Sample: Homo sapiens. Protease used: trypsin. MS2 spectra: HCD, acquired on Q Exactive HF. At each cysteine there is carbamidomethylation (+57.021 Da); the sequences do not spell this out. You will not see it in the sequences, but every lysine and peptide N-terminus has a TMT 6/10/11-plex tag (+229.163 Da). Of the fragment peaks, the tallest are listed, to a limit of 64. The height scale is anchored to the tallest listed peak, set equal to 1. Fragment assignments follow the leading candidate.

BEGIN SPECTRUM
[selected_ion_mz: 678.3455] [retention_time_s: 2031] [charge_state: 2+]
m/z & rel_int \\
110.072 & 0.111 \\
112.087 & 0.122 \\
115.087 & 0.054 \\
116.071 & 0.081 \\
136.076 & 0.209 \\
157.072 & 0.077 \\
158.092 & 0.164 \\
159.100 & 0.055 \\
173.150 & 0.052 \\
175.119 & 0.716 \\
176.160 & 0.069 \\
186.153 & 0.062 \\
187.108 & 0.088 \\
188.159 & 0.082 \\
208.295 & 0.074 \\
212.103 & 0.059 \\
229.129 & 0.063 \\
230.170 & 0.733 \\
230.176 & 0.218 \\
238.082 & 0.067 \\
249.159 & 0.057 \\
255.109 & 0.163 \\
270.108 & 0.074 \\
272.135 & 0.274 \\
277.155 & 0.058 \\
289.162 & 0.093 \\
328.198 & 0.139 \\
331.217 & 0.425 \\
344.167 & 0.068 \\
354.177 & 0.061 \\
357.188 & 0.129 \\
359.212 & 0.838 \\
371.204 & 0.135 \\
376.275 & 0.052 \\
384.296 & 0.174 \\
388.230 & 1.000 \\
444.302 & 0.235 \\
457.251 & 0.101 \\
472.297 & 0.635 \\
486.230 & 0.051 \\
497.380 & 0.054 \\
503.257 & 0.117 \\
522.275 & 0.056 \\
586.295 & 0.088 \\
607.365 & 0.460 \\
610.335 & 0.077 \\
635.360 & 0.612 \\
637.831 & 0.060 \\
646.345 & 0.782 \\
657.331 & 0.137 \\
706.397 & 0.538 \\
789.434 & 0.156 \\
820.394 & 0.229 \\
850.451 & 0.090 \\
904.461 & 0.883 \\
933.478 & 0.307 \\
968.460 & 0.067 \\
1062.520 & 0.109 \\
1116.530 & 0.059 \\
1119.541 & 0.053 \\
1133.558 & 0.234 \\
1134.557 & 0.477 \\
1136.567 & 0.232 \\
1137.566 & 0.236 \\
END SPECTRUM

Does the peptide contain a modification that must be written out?
Yes, modified as follows: oxidation on M5.

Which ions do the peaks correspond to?
175.119 is y1, 289.162 is y2, 388.230 is y3, 503.257 is y4, 359.212 is b1, 472.297 is b2, 635.360 is b3, 706.397 is b4, 968.460 is b6, 158.092 is y1-NH3, 272.135 is y2-NH3, 371.204 is y3-NH3, 486.230 is y4-NH3, 586.295 is y5-CH4SO, 657.331 is y6-CH4SO, 820.394 is y7-CH4SO, 933.478 is y8-CH4SO, 789.434 is b5-CH4SO, 904.461 is b6-CH4SO, 331.217 is a1, 444.302 is a2, 607.365 is a3, 646.345 is precursor-CH4SO++, 249.159 is internal-LY-CO, 277.155 is internal-LY, 112.087 is Imm-R-NH3, 136.076 is Imm-Y, 230.170 is tag ion

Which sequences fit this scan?
ELYAM(+15.99)DVNR
How sure: near certain, 99%
Alternative assignments: nothing close

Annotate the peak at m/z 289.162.
That peak, m/z 289.162, is y2: the last 2 residues (NR), charge 1+.

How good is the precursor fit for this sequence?
Against the calculated m/z of 678.3450, the error is +0.8 ppm.

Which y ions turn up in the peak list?
y1, y2, y3 and y4.

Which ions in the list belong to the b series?
b1, b2, b3, b4 and b6.